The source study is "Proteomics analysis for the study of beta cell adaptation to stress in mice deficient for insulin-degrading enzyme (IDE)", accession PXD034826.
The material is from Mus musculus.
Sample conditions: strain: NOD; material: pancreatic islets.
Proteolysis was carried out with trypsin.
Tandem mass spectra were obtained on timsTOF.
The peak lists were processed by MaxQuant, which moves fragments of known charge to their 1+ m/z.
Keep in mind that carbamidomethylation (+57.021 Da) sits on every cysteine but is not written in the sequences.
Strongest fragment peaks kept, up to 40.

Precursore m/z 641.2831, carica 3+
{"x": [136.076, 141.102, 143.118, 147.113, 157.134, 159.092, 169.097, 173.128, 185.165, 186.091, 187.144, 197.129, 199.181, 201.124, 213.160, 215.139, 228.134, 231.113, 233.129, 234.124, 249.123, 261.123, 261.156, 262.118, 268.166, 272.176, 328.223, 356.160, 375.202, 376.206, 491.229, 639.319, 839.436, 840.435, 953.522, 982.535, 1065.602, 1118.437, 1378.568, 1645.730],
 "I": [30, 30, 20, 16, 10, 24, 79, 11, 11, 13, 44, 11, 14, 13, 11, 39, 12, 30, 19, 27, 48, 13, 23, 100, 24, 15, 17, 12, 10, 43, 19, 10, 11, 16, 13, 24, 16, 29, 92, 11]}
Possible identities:
#1 EFPAVPYSAWDFNDNK with a sodium ion in place of a proton (+21.982 Da) (unlocalised) (confidence 0.40)
Fragment assignments:
1378.568 y11
249.123 a2
136.076 Y immonium
159.092 W immonium
268.166 internal PAV
261.156 y2
147.113 y1
356.160 b3-H2O
1645.730 y14